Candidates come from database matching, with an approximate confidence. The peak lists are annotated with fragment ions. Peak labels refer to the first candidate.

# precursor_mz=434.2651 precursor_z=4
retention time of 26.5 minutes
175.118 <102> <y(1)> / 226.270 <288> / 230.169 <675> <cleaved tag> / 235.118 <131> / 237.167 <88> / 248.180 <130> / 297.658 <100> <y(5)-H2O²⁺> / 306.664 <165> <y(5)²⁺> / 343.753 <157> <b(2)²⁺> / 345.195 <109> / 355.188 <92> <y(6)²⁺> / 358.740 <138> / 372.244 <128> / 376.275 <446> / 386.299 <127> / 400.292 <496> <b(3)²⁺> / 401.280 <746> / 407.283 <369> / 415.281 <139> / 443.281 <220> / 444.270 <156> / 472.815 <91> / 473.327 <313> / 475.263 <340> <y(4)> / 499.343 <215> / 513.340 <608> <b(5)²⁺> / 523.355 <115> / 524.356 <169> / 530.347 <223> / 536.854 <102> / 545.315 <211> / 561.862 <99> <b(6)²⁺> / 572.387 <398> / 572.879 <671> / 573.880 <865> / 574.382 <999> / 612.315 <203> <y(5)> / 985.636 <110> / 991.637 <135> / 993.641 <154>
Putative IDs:
- [TMT6plex]-VK[TMT6plex]IPEPHTQAR - 0.99
Chemical formula: C72[13C]8H134N20[15N]2O20 | Precursor mass error: -2.4 ppm | Bond coverage: 6 of 10 | Protein match: Protein AHNAK2 (AHNAK2, Q8IVF2) | Neutral mass: 1733.031 Da | Residues the ladder does not order: V1-K2, P4-E5, T8-A10

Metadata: Sample organism: Homo sapiens. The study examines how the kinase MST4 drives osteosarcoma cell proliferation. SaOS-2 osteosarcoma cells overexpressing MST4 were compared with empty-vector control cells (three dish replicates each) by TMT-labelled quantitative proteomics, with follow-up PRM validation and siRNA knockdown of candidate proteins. The sample: strain: SaOS-2; material: osteosarcoma cells; tmt mix: MST4 overexpression and empty vector control, three replicates each. The digesting enzyme was trypsin. The mass spectrometer used was Orbitrap Fusion, with HCD as the fragmentation method.